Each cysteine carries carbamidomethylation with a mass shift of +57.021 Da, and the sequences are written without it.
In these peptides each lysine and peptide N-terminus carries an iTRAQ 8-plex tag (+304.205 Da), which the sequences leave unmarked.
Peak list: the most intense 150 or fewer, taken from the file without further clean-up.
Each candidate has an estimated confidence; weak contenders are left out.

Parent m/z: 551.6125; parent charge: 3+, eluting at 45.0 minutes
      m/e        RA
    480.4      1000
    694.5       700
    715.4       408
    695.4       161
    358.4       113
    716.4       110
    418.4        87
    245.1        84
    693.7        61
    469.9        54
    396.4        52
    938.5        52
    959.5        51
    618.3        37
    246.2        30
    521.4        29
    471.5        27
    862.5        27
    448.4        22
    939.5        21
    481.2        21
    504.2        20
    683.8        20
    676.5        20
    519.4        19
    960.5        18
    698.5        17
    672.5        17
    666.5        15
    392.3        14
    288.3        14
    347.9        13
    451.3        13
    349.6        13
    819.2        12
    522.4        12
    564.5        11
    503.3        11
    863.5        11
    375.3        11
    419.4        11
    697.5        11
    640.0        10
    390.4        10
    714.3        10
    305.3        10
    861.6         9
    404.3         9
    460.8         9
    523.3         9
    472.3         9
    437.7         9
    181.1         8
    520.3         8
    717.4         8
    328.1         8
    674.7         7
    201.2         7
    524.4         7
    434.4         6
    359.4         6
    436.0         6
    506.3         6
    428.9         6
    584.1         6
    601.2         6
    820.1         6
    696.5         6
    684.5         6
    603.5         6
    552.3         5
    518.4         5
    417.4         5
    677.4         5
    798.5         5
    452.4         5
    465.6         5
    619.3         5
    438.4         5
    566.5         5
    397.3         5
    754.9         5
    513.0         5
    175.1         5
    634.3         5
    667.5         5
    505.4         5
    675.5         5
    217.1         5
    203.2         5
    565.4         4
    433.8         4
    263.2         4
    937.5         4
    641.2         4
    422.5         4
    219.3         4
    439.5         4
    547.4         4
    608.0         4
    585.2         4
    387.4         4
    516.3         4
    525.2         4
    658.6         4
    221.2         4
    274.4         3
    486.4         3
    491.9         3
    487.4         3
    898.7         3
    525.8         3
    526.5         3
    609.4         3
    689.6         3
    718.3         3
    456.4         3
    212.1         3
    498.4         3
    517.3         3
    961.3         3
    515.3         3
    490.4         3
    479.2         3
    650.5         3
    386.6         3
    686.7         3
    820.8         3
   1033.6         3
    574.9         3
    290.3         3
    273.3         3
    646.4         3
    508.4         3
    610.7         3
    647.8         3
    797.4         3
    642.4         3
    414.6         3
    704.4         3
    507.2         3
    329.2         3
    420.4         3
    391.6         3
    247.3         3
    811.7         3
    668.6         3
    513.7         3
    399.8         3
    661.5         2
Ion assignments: 504.2 [y4] | 715.4 [y6] | 358.4 [y6^2] | 862.5 [y7] | 959.5 [y8] | 480.4 [y8^2] | 418.4 [b1] | 694.5 [b3] | 396.4 [b4^2] | 938.5 [b5] | 469.9 [b5^2] | 419.4 [b1 isotope] | 505.4 [y4 isotope] | 695.4 [b3 isotope] | 716.4 [y6 isotope] | 863.5 [y7 isotope] | 939.5 [b5 isotope] | 960.5 [y8 isotope]
Likeliest peptide: IEFPM[Oxidation]PNEEAR
Confidence: 99%
Modified residues: oxidation on M5
Elemental formula: C65[13C]7H113N18[15N]O23S
Precursor mass error: -1.6 ppm
Matched intensity: 73%
Bond coverage: 5 of 10
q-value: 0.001
Measured neutral mass: 1651.816 Da
Order not shown by the fragments: E2-F3, P6-N7, E8-R11

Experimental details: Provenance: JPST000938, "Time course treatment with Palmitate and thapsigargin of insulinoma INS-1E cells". This sample is of Rattus rattus origin. The sample: material: INS-1E insulinoma cells; strain: INS-1E. The sample was digested using trypsin. The spectra come from LTQ Orbitrap Velos, and fragmentation was by CID. Fragment tolerance: 0.5 m/z.